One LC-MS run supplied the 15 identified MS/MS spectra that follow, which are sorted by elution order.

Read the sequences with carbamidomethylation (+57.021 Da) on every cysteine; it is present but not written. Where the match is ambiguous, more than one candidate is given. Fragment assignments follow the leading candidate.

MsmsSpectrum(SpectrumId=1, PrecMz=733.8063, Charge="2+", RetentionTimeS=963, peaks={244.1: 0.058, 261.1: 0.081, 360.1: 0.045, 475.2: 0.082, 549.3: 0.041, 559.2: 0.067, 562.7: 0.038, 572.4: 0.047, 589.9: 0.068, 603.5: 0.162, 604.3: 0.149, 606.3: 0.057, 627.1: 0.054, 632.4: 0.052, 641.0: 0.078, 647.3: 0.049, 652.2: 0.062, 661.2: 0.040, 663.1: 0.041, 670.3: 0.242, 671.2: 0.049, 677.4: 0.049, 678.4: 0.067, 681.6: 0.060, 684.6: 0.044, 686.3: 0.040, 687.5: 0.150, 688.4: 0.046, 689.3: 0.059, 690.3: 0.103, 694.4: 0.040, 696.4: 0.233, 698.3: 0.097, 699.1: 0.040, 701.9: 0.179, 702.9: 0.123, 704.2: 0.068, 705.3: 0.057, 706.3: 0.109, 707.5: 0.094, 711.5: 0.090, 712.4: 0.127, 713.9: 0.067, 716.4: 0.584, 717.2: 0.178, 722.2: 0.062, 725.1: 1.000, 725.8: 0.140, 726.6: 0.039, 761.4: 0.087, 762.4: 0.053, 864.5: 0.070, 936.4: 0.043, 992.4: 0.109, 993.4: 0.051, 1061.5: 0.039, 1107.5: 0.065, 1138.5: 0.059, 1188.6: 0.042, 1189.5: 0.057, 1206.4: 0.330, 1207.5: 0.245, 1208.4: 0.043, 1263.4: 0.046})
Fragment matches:
244.1,y3-NH3
261.1,y3
360.1,y4
475.2,y5
559.2,b5
603.5,y6
678.4,a6
686.3,y7-H2O
689.3,b6-NH3
706.3,b6
725.1,p-H2O²⁺
761.4,y8
762.4,y8 iso1
864.5,b8
992.4,b9
993.4,b9 iso1
1107.5,b10
1138.5,y11
1188.6,b11-H2O
1189.5,b11-NH3
1206.4,b11
1207.5,b11 iso1
1263.4,b12
Candidates, best first:
- TVQDDM[+15.9949]GTQDVGQG	confident, 99%

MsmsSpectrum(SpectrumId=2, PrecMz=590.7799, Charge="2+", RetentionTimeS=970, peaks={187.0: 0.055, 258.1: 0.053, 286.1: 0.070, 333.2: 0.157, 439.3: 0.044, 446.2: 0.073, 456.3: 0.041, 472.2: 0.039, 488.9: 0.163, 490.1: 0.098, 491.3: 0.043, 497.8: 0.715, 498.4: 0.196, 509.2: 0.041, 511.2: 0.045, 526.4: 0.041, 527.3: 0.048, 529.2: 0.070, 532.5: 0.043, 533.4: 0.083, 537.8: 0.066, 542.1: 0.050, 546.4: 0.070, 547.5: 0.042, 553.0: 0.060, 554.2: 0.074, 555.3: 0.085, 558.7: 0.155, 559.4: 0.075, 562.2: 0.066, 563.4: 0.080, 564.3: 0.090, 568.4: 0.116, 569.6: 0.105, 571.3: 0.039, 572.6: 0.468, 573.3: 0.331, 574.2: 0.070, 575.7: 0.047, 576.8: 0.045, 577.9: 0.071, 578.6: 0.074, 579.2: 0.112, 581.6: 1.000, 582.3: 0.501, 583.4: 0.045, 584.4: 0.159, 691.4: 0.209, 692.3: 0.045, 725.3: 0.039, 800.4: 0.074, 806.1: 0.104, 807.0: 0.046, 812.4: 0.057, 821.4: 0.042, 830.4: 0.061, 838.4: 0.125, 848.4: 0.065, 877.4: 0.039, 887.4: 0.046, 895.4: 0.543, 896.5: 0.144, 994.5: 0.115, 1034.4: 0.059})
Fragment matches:
187.0,b2
286.1,b3
333.2,y3
446.2,y4
472.2,b5-H2O
488.9,y10-H2O²⁺
497.8,y10²⁺
533.4,y5
562.2,y11²⁺
573.3,b6-H2O or y6-NH3
581.6,p-H2O²⁺
691.4,y7
692.3,y7 iso1
821.4,y8-NH3
830.4,b9-H2O
838.4,y8
848.4,b9
887.4,b10-H2O
895.4,y9
896.5,y9 iso1
994.5,y10
1034.4,b11
Candidates, best first:
- GEVGM[+15.9949]TGSIGEK	confident, 99%

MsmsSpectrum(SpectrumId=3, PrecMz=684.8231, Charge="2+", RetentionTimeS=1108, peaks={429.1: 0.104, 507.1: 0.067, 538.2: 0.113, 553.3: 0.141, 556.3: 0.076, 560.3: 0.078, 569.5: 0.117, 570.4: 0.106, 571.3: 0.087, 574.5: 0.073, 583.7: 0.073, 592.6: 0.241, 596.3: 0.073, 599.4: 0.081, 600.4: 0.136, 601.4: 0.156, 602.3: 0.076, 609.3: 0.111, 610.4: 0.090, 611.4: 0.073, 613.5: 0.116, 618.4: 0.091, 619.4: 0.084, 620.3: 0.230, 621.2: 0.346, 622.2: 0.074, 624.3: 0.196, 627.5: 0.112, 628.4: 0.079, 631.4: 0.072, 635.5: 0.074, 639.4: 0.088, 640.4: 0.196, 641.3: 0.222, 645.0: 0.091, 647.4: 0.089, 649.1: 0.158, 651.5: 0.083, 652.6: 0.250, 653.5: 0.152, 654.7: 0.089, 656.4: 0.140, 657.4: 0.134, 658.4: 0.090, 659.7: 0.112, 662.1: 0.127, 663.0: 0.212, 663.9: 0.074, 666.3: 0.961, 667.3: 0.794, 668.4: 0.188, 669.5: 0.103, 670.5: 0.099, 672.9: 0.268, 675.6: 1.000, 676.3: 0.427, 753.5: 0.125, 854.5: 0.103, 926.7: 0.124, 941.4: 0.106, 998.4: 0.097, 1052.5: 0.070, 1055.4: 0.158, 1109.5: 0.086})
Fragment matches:
553.3,y6
624.3,y7
675.6,p-H2O²⁺
753.5,y8
854.5,y9
941.4,y10
998.4,y11
1052.5,b11
1055.4,y12
1109.5,b12
Candidates, best first:
- LAEGGSTEAHVGPGS	confident, 99%

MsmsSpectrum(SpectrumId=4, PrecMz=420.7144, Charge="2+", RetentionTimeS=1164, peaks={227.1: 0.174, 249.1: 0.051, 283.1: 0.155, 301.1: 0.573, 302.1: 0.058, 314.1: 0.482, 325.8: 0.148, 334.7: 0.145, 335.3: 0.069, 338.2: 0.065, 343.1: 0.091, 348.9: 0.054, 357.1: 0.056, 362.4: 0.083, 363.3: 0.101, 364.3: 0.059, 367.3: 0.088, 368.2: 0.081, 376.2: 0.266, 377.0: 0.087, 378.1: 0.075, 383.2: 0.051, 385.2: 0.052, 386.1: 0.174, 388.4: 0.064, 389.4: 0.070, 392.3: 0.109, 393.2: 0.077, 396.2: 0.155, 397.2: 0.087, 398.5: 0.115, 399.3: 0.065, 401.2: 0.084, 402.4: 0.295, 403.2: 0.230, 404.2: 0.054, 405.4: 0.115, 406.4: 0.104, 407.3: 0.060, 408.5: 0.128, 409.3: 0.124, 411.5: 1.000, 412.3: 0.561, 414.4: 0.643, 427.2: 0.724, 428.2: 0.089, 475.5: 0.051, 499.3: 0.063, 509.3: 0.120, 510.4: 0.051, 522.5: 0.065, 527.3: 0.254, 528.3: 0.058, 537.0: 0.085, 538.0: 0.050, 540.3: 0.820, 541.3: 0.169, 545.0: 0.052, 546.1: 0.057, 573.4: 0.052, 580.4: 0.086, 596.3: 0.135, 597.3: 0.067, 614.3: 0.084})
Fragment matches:
227.1,y2
283.1,b3-H2O
301.1,b3
314.1,y3
334.7,y6²⁺
363.3,y7²⁺
396.2,b4-H2O
411.5,p-H2O²⁺
427.2,y4
428.2,y4 iso1
499.3,a5
527.3,b5
528.3,b5 iso1
540.3,y5
541.3,y5 iso1
596.3,b6-H2O
614.3,b6
Candidates, best first:
- DGQIISHA	confident, 99%

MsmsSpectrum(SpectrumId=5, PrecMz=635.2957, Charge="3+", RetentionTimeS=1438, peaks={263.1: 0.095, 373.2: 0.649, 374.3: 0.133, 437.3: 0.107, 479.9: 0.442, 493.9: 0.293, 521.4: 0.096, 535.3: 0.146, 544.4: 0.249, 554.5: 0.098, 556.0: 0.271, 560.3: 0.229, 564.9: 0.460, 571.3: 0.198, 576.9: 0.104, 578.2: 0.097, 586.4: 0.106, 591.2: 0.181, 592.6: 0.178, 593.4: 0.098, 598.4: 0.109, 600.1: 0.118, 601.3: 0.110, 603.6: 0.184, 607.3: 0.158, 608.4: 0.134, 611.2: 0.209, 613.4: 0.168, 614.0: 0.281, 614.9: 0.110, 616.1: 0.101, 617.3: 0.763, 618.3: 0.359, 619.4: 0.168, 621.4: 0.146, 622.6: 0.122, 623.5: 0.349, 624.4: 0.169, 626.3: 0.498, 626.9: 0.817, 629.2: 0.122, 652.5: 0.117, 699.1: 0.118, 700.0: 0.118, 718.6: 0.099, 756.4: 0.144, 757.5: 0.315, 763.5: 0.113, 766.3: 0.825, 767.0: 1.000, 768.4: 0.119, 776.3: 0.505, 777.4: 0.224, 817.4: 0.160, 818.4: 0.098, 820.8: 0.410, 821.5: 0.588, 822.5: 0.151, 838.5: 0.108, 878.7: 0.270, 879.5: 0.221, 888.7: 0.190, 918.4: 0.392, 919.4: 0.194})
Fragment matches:
373.2,y3 or b4
437.3,b8²⁺
493.9,b9²⁺
544.4,b10²⁺
564.9,y10²⁺
652.5,b12²⁺
757.5,b14-H2O²⁺ or y13-H2O²⁺
766.3,y13²⁺ or b14²⁺
776.3,b7
777.4,b7 iso1
817.4,y7
818.4,y7 iso1
888.7,y15²⁺
918.4,y8
919.4,y8 iso1
Candidates, best first:
- GADEHEHPLTSELDPEK	confident, 99%

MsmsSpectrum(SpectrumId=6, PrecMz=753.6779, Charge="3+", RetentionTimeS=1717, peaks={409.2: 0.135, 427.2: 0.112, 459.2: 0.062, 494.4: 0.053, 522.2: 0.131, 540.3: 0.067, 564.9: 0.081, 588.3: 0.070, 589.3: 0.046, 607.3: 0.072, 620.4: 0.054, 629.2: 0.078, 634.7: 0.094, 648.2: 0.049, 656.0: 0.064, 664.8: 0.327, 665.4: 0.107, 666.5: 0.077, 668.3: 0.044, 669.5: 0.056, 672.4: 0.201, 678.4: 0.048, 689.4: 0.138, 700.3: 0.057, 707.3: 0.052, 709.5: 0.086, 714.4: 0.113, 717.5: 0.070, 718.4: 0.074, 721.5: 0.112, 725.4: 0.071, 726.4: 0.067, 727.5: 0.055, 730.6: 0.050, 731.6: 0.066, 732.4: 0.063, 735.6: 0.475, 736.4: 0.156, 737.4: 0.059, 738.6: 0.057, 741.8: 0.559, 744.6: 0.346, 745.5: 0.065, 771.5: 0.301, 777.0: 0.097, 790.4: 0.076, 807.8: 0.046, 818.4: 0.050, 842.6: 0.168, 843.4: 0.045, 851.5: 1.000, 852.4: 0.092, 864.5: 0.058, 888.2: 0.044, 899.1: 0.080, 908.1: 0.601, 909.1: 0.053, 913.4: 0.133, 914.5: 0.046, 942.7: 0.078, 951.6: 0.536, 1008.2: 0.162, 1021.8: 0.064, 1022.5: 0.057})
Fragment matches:
427.2,b4-H2O
459.2,y5
540.3,b5-H2O
564.9,y11²⁺
588.3,y6
634.7,b11²⁺ or y18³⁺
664.8,y13²⁺
672.4,y19³⁺ or y7-NH3
678.4,b12²⁺
689.4,y7
700.3,b6-H2O
714.4,y14²⁺
718.4,b6
735.6,b13²⁺
771.5,y15²⁺
777.0,b14-H2O²⁺
790.4,y8
851.5,y16²⁺
899.1,y17-H2O²⁺
908.1,y17²⁺
913.4,b8-H2O
914.5,b8-H2O iso1
951.6,y18²⁺
1008.2,y19²⁺
Candidates, best first:
- EDLSLCNVAEHSNTTEGPTGK	confident, 99%

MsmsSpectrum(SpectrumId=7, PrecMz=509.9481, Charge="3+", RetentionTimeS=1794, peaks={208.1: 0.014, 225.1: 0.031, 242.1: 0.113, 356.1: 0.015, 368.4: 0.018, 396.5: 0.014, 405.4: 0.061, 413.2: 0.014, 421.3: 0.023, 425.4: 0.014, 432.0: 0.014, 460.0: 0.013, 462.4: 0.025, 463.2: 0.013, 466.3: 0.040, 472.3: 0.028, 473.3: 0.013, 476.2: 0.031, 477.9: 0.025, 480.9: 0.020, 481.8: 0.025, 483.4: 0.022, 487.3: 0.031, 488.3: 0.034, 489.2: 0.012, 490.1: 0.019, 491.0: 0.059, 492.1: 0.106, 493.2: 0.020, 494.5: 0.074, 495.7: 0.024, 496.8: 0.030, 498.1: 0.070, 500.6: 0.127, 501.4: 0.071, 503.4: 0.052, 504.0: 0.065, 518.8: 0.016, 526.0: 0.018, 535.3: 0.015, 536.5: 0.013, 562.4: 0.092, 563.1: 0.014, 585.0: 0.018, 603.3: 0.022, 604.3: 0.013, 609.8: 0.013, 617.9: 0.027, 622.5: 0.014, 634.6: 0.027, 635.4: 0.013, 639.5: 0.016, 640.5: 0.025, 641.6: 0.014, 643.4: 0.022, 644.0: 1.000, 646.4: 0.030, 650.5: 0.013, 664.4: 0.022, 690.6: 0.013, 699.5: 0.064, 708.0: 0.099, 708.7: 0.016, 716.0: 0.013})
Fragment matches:
225.1,b2-NH3
242.1,b2
462.4,y9²⁺
492.1,b4
493.2,b4 iso1
562.4,y11²⁺
644.0,y12²⁺
708.0,y13²⁺
Candidates, best first:
- IQYSLLGQAKQAAH	probable, 90%

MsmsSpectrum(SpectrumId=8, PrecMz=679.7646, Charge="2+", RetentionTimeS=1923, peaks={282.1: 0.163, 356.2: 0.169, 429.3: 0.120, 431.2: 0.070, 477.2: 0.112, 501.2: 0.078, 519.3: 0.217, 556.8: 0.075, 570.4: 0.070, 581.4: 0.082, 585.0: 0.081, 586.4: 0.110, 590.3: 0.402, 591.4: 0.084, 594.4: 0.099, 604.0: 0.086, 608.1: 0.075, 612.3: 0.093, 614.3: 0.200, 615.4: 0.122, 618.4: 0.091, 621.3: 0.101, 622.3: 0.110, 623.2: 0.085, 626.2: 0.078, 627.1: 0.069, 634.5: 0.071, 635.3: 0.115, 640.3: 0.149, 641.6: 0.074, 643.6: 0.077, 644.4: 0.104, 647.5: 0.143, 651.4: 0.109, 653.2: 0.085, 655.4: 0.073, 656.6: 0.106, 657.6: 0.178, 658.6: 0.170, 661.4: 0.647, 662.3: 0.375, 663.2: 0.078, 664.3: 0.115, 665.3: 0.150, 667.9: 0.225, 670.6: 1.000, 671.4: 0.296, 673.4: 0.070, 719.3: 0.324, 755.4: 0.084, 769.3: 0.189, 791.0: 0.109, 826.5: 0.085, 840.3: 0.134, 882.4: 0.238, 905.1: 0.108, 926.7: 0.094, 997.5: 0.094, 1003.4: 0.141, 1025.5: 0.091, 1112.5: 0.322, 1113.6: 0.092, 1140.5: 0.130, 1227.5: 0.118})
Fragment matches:
356.2,y3
477.2,b4
501.2,y4-H2O
519.3,y4
556.8,y9²⁺
590.3,y5
591.4,y5 iso1
612.3,a5
614.3,y10²⁺ or b10²⁺
622.3,b5-H2O
640.3,b5
670.6,p-H2O²⁺
719.3,y6
769.3,b6
840.3,b7
882.4,y7
997.5,y8
1003.4,b8
1112.5,y9
1113.6,y9 iso1
1140.5,b9
1227.5,y10
Candidates, best first:
- MDDDYEAYHSL	confident, 99%

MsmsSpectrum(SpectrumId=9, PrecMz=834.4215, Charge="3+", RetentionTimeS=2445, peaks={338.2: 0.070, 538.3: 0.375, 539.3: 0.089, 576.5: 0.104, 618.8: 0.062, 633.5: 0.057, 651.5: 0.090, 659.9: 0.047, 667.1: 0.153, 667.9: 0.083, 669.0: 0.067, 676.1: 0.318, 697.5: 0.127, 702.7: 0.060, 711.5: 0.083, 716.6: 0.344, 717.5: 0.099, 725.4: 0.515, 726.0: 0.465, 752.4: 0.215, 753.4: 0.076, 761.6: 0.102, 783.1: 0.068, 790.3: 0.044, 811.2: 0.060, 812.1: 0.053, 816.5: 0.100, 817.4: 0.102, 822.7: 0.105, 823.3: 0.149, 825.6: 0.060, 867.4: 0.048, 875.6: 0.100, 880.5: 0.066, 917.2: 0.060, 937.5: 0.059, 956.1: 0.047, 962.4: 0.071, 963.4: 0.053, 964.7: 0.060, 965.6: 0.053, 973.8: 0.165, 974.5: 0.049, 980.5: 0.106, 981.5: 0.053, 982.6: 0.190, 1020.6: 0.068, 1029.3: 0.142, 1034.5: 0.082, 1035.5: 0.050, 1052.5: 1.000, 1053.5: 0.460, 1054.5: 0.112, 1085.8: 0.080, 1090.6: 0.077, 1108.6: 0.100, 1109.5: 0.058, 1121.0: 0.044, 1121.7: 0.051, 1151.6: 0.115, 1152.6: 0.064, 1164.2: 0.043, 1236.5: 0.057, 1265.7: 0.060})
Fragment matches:
338.2,y2
538.3,y4
539.3,y4 iso1
576.5,y10²⁺
618.8,b11²⁺
651.5,y5
676.1,b12²⁺
697.5,y12²⁺
716.6,b13-H2O²⁺
725.4,b13²⁺
752.4,y6
753.4,y6 iso1
761.6,y13²⁺
783.1,b14²⁺
867.4,b8
875.6,b16²⁺
880.5,y7
937.5,y8
962.4,b9-H2O
963.4,b9-H2O iso1
980.5,b9
981.5,b9 iso1
982.6,b18²⁺
1029.3,y18²⁺
1034.5,y9-H2O
1052.5,y9
1053.5,y9 iso1
1085.8,y19²⁺
1090.6,b10-H2O
1108.6,b10
1109.5,b10 iso1
1121.0,y20²⁺
1151.6,y10
1152.6,y10 iso1
1164.2,b21²⁺
1236.5,b11
1265.7,y11
Candidates, best first:
- EMAIGDHILQQNVN[+0.9840]GQTISLYR	confident, 99%

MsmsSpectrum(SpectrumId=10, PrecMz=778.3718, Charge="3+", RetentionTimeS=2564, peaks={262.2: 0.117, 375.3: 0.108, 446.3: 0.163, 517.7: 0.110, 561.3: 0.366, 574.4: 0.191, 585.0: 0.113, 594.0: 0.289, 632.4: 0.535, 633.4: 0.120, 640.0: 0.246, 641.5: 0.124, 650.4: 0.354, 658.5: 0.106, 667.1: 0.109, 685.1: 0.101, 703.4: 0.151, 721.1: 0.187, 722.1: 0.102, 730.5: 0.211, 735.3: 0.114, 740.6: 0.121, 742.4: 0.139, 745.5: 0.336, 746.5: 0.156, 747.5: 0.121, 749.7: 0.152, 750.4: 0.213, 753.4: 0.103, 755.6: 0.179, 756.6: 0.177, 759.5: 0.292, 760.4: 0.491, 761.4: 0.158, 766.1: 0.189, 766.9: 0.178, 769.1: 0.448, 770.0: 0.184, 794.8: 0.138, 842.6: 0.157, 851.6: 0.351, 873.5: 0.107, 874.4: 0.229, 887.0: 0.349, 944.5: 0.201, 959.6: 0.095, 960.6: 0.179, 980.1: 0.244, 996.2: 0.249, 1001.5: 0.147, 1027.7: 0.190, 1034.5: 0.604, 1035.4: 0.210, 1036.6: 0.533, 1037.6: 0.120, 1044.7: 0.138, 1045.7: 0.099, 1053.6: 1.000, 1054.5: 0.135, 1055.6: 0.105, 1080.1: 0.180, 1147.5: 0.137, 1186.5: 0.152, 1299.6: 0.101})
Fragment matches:
262.2,y2
375.3,y3
446.3,y4
561.3,y5
574.4,y10²⁺
585.0,b12-H2O²⁺
594.0,b12²⁺
632.4,y6
633.4,y6 iso1
641.5,b13-H2O²⁺
650.4,b13²⁺
667.1,y12²⁺
730.5,b14²⁺
745.5,y7
746.5,y7 iso1
794.8,b15²⁺
842.6,b16-H2O²⁺
851.6,b16²⁺
873.5,b8
874.4,y8
887.0,b17²⁺
944.5,b18²⁺
960.6,y18²⁺
980.1,b19²⁺
996.2,y19²⁺
1001.5,b10
1027.7,b20-H2O²⁺
1034.5,y9
1035.4,y9 iso1
1036.6,b20²⁺
1044.7,y20-H2O²⁺
1053.6,y20²⁺
1080.1,b21²⁺
1147.5,y10
1186.5,b12
1299.6,b13
Candidates, best first:
- NLDASKEN[+0.9840]GAGQICELADALSR	probable, 85%
- something else	unlikely, 15%

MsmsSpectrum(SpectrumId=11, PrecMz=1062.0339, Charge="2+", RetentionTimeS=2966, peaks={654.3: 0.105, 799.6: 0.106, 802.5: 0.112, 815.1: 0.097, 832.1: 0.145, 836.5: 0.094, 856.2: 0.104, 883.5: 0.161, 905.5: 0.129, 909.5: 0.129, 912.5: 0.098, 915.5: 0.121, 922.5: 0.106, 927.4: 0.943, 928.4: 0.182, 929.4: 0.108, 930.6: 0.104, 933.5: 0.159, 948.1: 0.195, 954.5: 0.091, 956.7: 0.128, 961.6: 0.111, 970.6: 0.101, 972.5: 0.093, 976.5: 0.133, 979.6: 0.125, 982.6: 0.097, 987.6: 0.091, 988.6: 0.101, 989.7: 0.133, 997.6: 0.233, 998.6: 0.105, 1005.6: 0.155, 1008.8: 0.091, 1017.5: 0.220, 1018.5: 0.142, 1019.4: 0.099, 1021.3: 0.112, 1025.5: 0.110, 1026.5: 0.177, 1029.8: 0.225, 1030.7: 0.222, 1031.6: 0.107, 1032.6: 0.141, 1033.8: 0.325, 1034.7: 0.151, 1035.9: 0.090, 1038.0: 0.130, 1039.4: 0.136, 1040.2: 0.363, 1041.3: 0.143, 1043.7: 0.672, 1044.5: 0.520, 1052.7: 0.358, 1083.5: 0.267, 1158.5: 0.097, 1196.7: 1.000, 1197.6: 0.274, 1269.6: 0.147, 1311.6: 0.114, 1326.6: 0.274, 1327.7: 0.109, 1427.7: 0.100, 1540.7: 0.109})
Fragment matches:
836.5,b9-H2O
927.4,y9
928.4,y9 iso1
1033.8,y19²⁺
1052.7,p-H2O²⁺
1083.5,y10
1196.7,b11
1197.6,b11 iso1
1269.6,y11
1326.6,y12
1327.7,y12 iso1
1427.7,y13
1540.7,y14
Candidates, best first:
- GDVVIVLTGWRPGSGFTNTM[+15.9949]	probable, 85%
- something else	unlikely, 15%

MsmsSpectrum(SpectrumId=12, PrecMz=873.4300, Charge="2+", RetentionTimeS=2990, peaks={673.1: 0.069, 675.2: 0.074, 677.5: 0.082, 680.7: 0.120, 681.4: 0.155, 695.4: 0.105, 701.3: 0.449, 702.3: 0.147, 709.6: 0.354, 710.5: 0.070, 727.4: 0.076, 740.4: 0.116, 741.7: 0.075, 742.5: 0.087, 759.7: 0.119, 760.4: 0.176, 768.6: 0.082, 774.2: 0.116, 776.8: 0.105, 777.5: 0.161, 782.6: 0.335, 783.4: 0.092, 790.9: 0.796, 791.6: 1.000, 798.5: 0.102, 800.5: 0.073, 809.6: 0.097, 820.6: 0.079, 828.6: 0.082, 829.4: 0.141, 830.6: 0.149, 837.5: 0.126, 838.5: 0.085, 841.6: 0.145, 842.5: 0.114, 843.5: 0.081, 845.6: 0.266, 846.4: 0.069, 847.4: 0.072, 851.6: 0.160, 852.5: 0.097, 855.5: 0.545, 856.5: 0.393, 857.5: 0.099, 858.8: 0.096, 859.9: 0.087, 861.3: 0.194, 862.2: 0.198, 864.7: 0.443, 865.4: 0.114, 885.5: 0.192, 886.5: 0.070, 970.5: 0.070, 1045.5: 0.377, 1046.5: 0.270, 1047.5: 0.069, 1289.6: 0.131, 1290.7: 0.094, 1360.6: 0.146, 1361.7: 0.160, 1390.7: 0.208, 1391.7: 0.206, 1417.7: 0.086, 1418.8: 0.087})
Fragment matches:
701.3,y6
702.3,y6 iso1
709.6,b12²⁺
790.9,b13²⁺
861.3,y7
864.7,p-H2O²⁺
885.5,b7
886.5,b7 iso1
1045.5,b8
1046.5,b8 iso1
1289.6,b10
1290.7,b10 iso1
1360.6,b11
1390.7,y11
1391.7,y11 iso1
1417.7,b12
1418.8,b12 iso1
Candidates, best first:
- NLQPRIYCPFAGYF	confident, 99%

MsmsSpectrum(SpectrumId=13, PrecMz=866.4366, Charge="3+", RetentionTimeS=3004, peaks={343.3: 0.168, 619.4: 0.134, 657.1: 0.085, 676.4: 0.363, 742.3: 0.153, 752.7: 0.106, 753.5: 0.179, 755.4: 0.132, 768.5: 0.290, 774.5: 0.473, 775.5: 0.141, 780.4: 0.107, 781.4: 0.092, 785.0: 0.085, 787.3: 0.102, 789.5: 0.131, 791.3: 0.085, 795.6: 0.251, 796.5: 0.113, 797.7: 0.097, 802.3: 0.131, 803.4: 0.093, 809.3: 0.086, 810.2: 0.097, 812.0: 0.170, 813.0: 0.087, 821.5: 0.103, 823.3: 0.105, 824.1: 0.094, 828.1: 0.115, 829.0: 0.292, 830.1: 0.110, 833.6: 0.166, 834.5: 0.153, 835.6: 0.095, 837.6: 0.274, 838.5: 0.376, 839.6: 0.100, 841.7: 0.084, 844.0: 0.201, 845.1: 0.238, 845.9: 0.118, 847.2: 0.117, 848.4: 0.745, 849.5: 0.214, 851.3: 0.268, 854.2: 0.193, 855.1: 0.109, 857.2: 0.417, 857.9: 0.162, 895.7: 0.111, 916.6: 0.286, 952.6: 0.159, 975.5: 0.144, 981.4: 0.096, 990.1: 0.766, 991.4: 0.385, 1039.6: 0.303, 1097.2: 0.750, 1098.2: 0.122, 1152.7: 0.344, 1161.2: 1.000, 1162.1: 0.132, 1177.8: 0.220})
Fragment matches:
343.3,y3
619.4,y5 or b5
657.1,y12²⁺
676.4,y6
755.4,b12²⁺
774.5,y20³⁺
795.6,y14²⁺
812.0,b13²⁺
829.0,y21³⁺
916.6,y16²⁺
952.6,b16-H2O²⁺
975.5,y9
990.1,y17²⁺ or b17²⁺
1039.6,y18²⁺
1097.2,y19²⁺
1161.2,y20²⁺
1177.8,b20²⁺
Candidates, best first:
- LYQDVM[+15.9949]LENYSHLLSVGFEVPK	confident, 99%

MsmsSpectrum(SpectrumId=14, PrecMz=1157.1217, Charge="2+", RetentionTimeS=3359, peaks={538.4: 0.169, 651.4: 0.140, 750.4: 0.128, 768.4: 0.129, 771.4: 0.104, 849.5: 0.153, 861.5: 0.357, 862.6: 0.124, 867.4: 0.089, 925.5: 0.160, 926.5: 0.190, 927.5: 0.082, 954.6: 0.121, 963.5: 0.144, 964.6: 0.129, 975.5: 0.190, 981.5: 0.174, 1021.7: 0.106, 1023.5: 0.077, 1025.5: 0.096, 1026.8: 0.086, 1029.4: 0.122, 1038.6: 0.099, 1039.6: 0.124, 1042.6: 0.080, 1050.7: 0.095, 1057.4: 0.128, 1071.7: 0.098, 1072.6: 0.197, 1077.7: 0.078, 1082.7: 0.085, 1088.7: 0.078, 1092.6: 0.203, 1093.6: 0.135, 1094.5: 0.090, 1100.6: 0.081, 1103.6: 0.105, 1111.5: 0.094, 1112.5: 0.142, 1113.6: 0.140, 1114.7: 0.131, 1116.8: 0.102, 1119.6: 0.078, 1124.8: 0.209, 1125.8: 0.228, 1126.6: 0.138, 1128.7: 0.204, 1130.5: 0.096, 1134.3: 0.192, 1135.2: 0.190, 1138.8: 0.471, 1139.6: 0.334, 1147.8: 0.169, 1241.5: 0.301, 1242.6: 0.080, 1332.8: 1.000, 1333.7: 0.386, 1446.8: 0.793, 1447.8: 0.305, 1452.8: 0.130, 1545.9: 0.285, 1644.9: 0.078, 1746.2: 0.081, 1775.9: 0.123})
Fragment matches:
538.4,y4
651.4,y5 or b6-H2O
750.4,b7-H2O
768.4,b7
849.5,b8-H2O
861.5,y7
862.6,y7 iso1
867.4,b8
963.5,b9-H2O
975.5,y8
981.5,b9
1071.7,y9-NH3
1088.7,y9
1332.8,y11
1333.7,y11 iso1
1446.8,y12
1447.8,y12 iso1
1452.8,b13
1545.9,y13
1775.9,b16
Candidates, best first:
- ASVFYTVVNPM[+15.9949]LNPLIYSLR	confident, 99%

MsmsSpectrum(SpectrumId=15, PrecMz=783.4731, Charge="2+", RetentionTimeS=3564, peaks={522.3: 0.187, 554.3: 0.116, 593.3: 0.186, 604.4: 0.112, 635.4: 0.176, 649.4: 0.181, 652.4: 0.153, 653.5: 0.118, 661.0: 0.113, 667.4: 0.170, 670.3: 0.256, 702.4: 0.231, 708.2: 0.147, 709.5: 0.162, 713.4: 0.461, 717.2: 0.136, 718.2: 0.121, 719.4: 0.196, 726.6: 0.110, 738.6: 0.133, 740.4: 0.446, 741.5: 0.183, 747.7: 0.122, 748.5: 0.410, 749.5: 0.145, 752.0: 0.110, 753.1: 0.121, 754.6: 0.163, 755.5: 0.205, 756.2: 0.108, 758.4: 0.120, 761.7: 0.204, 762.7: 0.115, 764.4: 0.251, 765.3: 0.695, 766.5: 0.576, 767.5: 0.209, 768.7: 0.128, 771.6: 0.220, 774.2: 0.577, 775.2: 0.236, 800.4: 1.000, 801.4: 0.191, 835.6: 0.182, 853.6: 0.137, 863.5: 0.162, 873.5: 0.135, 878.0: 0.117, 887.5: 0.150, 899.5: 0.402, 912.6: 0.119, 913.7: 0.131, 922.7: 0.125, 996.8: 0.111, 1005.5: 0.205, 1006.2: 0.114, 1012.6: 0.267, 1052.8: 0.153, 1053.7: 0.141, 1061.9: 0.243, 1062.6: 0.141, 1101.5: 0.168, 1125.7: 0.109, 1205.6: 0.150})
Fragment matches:
554.3,b5
649.4,b6-H2O
667.4,b6
670.3,y12²⁺
713.4,y6
748.5,b7-H2O
749.5,b7-H2O iso1
774.2,p-H2O²⁺
800.4,y7
801.4,y7 iso1
835.6,b8-H2O
853.6,b8
899.5,y8
1012.6,y9
1125.7,y10
Candidates, best first:
- LLTILLVSPILM[+15.9949]HS	confident, 99%

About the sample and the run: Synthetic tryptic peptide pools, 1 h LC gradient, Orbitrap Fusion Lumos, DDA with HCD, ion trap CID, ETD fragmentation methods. Conditions of this sample: run type: standard; material: synthetic tryptic peptide pool. Fragmented using CID. Fragment m/z values are accurate only to about 0.5. No biological sample was used; the peptides were synthesised.